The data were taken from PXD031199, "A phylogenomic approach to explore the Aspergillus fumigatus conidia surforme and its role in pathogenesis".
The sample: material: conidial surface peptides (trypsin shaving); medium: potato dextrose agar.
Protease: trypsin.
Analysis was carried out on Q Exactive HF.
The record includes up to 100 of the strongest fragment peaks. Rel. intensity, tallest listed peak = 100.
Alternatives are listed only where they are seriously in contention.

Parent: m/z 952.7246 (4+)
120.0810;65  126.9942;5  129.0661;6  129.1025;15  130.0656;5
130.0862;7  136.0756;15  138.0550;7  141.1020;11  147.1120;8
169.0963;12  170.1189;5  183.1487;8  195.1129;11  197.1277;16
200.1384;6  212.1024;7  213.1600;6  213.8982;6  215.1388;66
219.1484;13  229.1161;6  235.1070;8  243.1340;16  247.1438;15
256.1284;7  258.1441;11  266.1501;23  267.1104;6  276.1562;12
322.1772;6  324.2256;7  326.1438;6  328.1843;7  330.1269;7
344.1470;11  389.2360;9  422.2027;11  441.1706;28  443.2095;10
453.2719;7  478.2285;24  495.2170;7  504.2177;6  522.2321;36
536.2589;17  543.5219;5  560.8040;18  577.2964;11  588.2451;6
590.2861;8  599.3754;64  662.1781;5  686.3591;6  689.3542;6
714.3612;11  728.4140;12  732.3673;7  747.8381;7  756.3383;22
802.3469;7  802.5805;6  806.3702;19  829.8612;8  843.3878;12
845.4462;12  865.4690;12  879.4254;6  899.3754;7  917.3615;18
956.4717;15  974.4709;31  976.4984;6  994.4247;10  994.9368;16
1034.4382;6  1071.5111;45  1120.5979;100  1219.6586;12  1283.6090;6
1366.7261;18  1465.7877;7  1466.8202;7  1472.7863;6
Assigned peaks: 1120.5979 -> y10 | 215.1388 -> a2 | 120.0810 -> imm(F) | 599.3754 -> y5 | 441.1706 -> internal-DPNN | 478.2285 -> internal-PPAPD | 266.1501 -> internal-PPA | 1366.7261 -> y12 | 560.8040 -> y10++ | 243.1340 -> b2 | 129.1025 -> y1-H2O | 956.4717 -> b9 | 276.1562 -> y2 | 728.4140 -> y6 | 865.4690 -> y7 | 1219.6586 -> y11 | 258.1441 -> y2-H2O | 577.2964 -> internal-PPAPDV | 443.2095 -> internal-VDDL | 389.2360 -> y3 | 147.1120 -> y1 | 130.0862 -> y1-NH3 | 495.2170 -> internal-HELD | 328.1843 -> internal-DLV | 256.1284 -> internal-PAS | 1465.7877 -> y13 | 330.1269 -> internal-VDD | 324.2256 -> internal-PLL | 322.1772 -> b3-H2O | 326.1438 -> internal-PNN | 130.0656 -> y2-NH3++
Top candidate: ELPPAPDVHELDPNNDFVDDLVFVPASHEPLLEK
Reliability: highly likely
Theoretical neutral mass: 3806.8679 Da
Error: +0.4 ppm
Matched intensity: 52%
Cleavages seen: 12 of 33
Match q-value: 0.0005
Neutral mass: 3806.869 Da
Order not fixed by the main ion series: E1-L2, P3-H9, E10-L21, P25-S27, P30-L31